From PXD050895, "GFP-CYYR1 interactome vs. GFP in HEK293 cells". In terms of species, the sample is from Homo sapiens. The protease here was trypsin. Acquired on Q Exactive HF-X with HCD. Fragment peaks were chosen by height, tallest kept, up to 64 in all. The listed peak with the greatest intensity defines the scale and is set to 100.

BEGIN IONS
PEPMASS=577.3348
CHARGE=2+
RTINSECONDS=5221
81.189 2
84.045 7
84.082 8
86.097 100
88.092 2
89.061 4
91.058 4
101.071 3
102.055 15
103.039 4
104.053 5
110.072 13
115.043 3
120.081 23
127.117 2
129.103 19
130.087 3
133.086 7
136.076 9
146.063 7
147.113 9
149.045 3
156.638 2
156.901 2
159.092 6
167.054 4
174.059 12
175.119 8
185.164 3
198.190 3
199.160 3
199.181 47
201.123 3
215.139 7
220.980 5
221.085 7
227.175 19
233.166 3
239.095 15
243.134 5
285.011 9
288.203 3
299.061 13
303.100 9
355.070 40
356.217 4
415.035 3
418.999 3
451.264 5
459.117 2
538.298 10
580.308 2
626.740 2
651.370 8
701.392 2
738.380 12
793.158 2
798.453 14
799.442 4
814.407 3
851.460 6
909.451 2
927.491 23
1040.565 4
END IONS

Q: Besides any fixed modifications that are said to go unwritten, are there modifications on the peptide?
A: No.

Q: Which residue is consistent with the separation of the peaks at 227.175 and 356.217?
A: The interval measures 129.042 and matches glutamate (E), residue mass 129.043.

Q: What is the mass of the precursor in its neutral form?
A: It is 1152.655 Da, since (m/z − 1.00728) × 2 gives that value.

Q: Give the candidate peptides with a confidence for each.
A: LLEFLSYRI (99%)

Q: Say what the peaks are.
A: imm L/I (86.097), a2 (199.181), imm F (120.081), y7 (927.491), b2 (227.175), imm E (102.055), y6 (798.453), y4 (538.298), imm Y (136.076), y5 (651.370), imm E-H2O (84.045), int(LE-CO) (215.139), int(LE) (243.134), y3 (451.264), b3 (356.217), y8 (1040.565), int(LS) (201.123), y2 (288.203)

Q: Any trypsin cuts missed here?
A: 1 left uncut: after R8.

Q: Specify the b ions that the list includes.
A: b2 and b3.

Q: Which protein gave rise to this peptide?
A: WD repeat and SOCS box-containing protein 1 (WSB1, Q9Y6I7), residues 413 to 421.

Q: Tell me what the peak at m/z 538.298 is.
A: The ion y4 gives the peak at m/z 538.298; it corresponds to the last 4 residues (SYRI), charge 1+.